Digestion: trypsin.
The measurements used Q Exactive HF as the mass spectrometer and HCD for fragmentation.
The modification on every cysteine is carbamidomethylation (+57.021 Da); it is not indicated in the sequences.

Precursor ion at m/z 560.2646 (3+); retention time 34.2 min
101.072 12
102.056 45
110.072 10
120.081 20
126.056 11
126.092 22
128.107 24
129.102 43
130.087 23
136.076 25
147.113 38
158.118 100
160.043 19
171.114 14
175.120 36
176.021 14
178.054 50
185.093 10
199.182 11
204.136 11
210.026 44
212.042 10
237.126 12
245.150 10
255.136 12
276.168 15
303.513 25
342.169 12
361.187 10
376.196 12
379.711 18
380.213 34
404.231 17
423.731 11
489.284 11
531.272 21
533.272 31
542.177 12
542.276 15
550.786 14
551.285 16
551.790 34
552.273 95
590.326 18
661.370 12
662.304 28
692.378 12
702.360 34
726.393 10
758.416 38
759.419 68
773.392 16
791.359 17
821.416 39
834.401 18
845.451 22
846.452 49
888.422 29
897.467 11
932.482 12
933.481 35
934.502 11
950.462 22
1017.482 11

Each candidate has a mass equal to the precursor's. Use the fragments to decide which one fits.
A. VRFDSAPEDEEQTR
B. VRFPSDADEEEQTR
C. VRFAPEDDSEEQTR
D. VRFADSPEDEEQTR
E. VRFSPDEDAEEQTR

Choice B (VRFPSDADEEEQTR). The matched b and y ions number 7 for A, 10 for B, 6 for C, 7 for D and 7 for E.

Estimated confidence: 99%
Matched peaks: 175.120 -> y1 +R, 276.168 -> y2 +T, 404.231 -> y3 +Q, 533.272 -> y4 +E, 662.304 -> y5 +E, 791.359 -> y6 +E, 702.360 -> b6, 773.392 -> b7 +A, 888.422 -> b8 +D, 1017.482 -> b9 +E, 101.072 -> immonium Q, 102.056 -> immonium E, 120.081 -> immonium F